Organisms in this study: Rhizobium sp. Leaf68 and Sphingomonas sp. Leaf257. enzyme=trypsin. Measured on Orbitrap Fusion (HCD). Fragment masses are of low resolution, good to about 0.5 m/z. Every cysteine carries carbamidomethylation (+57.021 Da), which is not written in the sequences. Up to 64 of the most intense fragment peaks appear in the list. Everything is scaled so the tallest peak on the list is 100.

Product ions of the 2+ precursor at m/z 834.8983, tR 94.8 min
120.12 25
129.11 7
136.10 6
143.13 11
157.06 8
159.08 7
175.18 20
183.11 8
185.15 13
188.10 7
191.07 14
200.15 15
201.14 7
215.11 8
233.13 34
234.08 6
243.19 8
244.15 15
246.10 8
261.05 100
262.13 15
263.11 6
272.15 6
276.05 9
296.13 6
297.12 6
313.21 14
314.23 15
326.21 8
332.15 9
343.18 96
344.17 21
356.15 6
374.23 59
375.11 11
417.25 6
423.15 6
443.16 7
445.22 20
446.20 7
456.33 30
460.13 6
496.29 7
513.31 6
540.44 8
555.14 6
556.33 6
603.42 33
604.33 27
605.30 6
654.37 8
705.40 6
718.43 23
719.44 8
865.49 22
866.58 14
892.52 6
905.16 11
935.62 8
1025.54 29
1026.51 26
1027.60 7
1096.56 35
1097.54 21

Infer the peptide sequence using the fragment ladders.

The precursor m/z of 834.8983 at charge 2+ translates to a neutral mass of 1667.782 Da.

y ladder, starting at 19.018 for water plus a proton, read from the C-terminus:
y1 175.18: +156.16 = R
y2 246.10: +70.92 = A
y3 343.18: +97.08 = P
y4 456.33: +113.15 = L/I
y5 603.42: +147.09 = F
y6 718.43: +115.01 = D
y7 865.49: +147.06 = F
y8 1025.54: +160.05 = C(+57.02)
y9 1096.56: +71.02 = A
Mass difference, last y ion to MH+: 572.23 = residues left unassigned

b series (read from the N-terminus; start 1.007, a proton):
b2 261.05: +260.04 = possibly E + M, or F + L/I, or L/I + M(+15.99), or P + Y
b3 374.23: +113.18 = L/I
b4 445.22: +70.99 = A

Between the cleavages of b 445.22 and y 1096.56, by the precursor mass: 128.02 = K/Q

The steps fix [gap 260.04]LA(K/Q)ACFDFLPAR, where a mass stands for residues that they leave open. Each L may be isoleucine.

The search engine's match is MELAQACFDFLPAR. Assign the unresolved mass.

- ME: calculated 260.083, observed 260.04
Whole peptide: calculated 1667.780 Da, measured 1667.782.

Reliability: confident, 99%
Peak identities: Imm-F = 120.12; y1-H2O = 157.06; y1 = 175.18; a2 = 233.13; b2-H2O = 243.19; y2 = 246.10; b2 = 261.05; y3-NH3 = 326.21; y3 = 343.18; b3-H2O = 356.15; b3 = 374.23; b3 13C = 375.11; a4 = 417.25; b4 = 445.22; b4 13C = 446.20; y4 = 456.33; y8²⁺ = 513.31; b5-NH3 = 556.33; y5 = 603.42; y6 = 718.43; y6 13C = 719.44; y7 = 865.49; y7 13C = 866.58; y8 = 1025.54; y9 = 1096.56; y9 13C = 1097.54